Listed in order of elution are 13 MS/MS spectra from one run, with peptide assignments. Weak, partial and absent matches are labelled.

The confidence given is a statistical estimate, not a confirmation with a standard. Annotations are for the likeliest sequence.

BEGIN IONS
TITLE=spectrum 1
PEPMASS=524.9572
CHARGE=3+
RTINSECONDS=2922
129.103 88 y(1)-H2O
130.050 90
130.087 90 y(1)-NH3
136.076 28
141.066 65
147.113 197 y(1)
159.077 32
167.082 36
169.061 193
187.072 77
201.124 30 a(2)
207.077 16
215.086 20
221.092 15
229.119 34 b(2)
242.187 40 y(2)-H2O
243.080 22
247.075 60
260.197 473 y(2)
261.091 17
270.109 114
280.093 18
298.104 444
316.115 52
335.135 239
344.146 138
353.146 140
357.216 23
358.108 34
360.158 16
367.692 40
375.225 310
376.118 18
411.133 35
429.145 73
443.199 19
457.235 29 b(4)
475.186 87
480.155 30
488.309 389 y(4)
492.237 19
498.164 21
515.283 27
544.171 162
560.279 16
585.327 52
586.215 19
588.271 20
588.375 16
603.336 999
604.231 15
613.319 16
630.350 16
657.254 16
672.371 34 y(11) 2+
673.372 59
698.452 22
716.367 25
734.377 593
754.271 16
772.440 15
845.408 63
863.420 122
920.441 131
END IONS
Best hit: EVIDEKEIQEVIK via the M+1 peak 0.55 / other 0.45

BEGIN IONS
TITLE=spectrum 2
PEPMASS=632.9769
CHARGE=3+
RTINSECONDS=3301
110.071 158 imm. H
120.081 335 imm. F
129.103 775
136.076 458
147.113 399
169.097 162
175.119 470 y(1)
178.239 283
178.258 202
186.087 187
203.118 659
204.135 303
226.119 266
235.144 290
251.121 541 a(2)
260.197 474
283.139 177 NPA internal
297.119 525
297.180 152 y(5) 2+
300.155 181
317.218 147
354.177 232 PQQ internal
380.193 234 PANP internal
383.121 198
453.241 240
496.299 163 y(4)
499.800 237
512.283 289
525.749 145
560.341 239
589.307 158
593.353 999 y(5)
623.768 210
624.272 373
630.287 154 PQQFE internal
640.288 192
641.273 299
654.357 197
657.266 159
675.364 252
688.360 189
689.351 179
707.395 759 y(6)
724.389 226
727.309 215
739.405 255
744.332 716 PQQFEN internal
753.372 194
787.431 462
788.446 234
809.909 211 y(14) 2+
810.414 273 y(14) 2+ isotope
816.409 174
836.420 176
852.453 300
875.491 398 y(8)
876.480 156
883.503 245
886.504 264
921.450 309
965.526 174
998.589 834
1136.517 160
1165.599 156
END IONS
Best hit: FMPQQFENPANPAIHR 0.90
Order not shown by the fragments: F1-M2, P3-N8, P9-A10, A13-H15

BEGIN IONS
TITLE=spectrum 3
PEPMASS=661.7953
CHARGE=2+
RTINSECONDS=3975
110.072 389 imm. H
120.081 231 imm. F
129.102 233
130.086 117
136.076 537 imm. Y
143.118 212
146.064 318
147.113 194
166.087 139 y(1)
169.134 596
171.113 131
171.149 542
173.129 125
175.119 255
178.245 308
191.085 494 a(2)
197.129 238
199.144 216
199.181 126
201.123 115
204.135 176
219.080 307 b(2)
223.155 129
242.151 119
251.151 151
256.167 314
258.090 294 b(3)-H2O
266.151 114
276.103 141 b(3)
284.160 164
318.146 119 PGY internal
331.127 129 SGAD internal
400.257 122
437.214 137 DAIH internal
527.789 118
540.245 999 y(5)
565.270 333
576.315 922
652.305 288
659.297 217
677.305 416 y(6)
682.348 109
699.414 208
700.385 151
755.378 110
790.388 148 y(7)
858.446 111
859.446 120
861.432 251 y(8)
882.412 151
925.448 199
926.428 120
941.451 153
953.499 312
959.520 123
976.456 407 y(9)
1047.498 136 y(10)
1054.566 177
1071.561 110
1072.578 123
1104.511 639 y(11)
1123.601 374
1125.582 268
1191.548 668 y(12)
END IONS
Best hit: MSGADAIHPGYGF 0.99
Order not shown by the fragments: P9-G12

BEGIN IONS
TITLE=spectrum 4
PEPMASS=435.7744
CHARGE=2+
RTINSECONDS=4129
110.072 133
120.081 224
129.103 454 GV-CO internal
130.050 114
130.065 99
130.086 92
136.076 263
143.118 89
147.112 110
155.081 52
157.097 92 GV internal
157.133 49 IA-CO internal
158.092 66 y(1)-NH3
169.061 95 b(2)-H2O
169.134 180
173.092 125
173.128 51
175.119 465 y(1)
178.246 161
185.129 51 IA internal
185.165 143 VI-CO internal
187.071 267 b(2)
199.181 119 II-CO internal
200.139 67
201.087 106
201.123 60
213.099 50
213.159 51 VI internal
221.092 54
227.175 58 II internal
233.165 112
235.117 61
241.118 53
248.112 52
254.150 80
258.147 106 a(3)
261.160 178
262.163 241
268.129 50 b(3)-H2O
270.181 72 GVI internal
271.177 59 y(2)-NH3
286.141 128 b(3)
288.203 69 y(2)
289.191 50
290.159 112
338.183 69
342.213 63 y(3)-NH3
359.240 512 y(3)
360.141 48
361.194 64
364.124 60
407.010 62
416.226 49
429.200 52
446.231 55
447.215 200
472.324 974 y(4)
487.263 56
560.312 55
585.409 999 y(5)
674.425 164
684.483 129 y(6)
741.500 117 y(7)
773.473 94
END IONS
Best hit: Q(+0.98)GVIIALR 0.99
Order not shown by the fragments: none

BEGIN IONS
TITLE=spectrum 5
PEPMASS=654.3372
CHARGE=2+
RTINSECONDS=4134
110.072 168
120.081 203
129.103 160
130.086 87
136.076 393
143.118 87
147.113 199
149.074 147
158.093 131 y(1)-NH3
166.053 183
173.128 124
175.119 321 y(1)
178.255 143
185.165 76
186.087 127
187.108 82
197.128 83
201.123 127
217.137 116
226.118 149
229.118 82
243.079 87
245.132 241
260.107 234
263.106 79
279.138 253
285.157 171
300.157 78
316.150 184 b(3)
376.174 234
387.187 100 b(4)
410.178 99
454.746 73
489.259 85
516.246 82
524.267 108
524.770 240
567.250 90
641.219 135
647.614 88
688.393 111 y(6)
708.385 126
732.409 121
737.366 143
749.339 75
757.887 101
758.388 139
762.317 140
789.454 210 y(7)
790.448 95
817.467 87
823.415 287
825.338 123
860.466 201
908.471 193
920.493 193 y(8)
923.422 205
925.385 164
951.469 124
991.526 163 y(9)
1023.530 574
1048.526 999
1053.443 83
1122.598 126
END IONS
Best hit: SDLAMTGEITLR via the M+1 peak 0.80 / other 0.20

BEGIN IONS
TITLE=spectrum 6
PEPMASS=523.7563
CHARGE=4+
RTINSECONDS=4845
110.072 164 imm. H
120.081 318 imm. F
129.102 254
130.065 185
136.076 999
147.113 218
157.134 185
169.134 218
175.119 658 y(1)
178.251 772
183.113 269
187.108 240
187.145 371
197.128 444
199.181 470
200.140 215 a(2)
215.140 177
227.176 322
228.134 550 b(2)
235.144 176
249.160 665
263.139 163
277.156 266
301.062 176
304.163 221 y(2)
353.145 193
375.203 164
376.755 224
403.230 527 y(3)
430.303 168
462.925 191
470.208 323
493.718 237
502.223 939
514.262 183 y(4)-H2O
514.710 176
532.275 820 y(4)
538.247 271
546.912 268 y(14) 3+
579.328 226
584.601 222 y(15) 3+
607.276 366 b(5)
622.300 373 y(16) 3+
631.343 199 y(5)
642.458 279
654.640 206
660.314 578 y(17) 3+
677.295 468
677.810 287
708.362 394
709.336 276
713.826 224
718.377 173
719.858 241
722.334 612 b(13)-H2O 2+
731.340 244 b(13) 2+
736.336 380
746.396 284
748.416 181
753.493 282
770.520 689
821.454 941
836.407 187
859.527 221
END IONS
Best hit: INIIDTPGHVDFTVEVER with a calcium ion in place of two protons (+37.947 Da); the site is not settled 0.90

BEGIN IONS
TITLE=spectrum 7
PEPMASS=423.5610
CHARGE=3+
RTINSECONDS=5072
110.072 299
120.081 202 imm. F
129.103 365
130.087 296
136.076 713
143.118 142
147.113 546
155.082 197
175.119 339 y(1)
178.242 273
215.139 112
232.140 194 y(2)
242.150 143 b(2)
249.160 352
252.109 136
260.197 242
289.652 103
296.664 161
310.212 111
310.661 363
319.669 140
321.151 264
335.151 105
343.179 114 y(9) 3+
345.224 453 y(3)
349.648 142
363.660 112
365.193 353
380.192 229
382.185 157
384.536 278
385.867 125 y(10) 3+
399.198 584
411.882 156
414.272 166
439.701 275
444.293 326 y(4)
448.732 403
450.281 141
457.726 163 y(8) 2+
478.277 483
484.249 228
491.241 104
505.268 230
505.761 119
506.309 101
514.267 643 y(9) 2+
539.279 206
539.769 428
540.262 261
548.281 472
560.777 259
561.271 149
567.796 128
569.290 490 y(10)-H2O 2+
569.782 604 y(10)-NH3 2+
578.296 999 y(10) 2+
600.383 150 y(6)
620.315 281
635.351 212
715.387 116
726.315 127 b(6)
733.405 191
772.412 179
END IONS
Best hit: IQIFEGVVIGR + a calcium ion in place of two protons (+37.947 Da) (site open) 0.90

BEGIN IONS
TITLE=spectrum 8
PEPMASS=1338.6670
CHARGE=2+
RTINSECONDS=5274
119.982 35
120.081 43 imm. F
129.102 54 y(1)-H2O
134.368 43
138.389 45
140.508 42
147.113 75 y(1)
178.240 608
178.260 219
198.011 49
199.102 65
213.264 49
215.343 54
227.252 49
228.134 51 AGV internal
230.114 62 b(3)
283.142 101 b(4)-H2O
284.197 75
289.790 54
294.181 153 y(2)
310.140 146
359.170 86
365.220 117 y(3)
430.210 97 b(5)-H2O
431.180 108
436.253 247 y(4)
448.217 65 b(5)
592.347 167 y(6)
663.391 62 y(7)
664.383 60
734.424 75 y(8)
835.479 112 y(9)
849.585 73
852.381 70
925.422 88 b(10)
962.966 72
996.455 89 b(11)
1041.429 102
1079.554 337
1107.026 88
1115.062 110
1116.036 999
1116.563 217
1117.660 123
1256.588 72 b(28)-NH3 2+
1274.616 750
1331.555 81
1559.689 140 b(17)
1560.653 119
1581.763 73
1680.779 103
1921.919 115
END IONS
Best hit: AASAFAPGDHASTFGGNPLATAAGVAAFK via the M+1 peak 0.90
Order not shown by the fragments: A1-S3, A4-F5, A6-H10, S12-N17, P18-A20, G24-V25

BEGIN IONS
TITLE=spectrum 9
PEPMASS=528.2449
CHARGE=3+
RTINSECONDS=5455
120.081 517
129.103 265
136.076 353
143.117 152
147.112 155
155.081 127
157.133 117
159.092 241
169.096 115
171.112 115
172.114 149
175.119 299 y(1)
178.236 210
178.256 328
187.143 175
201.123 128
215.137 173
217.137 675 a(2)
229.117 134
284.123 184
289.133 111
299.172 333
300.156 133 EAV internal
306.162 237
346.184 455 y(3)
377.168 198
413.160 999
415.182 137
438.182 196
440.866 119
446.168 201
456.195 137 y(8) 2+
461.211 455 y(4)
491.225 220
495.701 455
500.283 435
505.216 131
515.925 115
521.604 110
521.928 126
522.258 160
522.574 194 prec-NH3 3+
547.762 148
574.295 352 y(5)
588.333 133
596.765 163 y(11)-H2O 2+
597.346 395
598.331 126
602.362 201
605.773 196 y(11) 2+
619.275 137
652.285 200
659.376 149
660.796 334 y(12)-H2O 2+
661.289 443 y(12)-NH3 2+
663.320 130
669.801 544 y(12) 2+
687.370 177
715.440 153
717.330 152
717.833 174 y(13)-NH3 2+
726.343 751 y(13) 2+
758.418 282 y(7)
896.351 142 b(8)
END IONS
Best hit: MLQEAVDALIDNGR with a calcium ion in place of two protons (+37.947 Da); the site is not settled 0.90

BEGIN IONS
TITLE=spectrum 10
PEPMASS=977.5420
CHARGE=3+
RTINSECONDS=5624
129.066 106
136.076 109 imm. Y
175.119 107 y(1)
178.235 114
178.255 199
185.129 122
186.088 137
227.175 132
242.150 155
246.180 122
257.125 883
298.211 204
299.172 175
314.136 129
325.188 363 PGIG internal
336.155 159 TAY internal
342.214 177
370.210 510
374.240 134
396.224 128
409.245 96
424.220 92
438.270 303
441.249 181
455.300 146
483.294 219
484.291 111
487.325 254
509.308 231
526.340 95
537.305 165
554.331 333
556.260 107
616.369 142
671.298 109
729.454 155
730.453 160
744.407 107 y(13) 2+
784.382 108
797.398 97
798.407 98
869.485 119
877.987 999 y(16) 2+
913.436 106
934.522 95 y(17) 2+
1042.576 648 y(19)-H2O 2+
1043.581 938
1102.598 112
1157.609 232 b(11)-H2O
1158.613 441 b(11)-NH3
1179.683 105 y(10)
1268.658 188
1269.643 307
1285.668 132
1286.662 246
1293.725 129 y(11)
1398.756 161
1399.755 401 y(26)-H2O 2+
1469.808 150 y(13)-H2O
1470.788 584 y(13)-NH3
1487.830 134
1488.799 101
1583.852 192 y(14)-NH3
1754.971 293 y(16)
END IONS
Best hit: LTNGIEVTAYIPGIGHNLQEHSVVLVR via the M+1 peak 0.55 / LTN(+0.98)GIEVTAYIPGIGHNLQEHSVVLVR 0.05 / other 0.40

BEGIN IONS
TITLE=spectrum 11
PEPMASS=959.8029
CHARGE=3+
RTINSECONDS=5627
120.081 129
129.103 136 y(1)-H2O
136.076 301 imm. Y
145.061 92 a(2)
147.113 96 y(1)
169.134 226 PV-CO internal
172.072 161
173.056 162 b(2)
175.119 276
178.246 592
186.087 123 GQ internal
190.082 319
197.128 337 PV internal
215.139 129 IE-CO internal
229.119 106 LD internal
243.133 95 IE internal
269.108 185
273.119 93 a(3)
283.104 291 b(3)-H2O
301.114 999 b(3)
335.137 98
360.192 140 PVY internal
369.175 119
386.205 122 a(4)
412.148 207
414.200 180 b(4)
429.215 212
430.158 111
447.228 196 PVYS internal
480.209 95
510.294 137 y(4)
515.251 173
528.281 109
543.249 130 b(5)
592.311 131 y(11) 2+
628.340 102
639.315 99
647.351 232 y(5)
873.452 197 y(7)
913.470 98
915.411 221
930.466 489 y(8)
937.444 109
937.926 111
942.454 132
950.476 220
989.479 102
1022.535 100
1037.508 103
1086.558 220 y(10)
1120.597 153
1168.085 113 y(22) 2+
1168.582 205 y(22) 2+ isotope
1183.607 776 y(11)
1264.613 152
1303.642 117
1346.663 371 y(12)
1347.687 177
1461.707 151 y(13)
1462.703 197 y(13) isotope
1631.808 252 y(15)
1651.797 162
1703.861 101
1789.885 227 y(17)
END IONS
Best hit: N(+0.98)GQIEPVYSVSAGLDYPGVGPEHSYLK 0.85 / NGQ(+0.98)IEPVYSVSAGLDYPGVGPEHSYLK 0.10
Order not shown by the fragments: N1-G2, P6-V10, S11-A12, G13-L14, G18-V19, P21-E22, S24-L26

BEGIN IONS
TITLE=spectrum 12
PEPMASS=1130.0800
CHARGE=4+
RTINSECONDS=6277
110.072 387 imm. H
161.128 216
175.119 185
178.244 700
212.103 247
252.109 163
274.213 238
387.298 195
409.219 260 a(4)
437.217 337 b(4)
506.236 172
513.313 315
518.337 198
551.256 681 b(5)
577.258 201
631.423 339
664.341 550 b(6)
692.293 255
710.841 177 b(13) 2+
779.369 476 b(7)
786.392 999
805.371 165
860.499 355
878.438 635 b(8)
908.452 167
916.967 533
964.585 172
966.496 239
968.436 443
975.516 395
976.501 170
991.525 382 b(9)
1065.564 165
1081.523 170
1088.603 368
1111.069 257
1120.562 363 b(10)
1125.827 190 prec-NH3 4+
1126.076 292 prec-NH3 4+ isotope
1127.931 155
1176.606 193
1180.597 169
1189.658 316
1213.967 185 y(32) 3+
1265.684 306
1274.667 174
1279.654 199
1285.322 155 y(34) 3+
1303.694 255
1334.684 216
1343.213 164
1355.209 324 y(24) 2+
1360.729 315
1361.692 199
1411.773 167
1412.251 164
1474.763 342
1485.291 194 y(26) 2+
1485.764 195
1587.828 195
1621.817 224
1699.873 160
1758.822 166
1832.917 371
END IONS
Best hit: LGEHNIDVLEGNEQFINAAKIITHPNFNGNTLDNDIMLIK(+42.01) 0.15 / LGEHNIDVLEGNEQFINAAK(+42.01)IITHPNFNGNTLDNDIMLIK 0.10 / other 0.75

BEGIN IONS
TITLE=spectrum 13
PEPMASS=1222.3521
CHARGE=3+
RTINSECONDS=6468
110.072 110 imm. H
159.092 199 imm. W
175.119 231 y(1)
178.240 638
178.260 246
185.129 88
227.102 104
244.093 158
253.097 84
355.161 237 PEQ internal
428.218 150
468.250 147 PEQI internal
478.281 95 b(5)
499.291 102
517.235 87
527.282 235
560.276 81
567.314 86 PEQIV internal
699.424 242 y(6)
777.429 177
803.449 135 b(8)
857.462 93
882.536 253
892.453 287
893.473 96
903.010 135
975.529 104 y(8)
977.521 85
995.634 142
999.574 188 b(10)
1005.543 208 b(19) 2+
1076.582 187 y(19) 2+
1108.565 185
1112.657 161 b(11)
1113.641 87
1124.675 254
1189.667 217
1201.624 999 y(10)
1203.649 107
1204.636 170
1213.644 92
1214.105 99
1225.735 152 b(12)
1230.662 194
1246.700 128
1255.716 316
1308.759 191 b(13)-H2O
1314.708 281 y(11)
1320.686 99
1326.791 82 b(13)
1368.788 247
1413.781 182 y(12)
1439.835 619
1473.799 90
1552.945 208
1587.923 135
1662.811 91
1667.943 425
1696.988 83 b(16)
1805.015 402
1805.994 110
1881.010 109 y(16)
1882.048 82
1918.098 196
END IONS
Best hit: VIAGHPDLPVILTWLASPEQIVIPEFEPNVITR via the M+1 peak 0.99
Order not shown by the fragments: V1-H5, P6-L8, P9-V10, L15-A16, P18-E19, Q20-I21, P24-E25, F26-E27, P28-T32

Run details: The origin of the sample is Moorella thermoacetica ATCC 39073. The sample: strain: ATCC 39073. The digesting enzyme was trypsin. The instrument in this experiment was Orbitrap Fusion Lumos; ions were fragmented by HCD.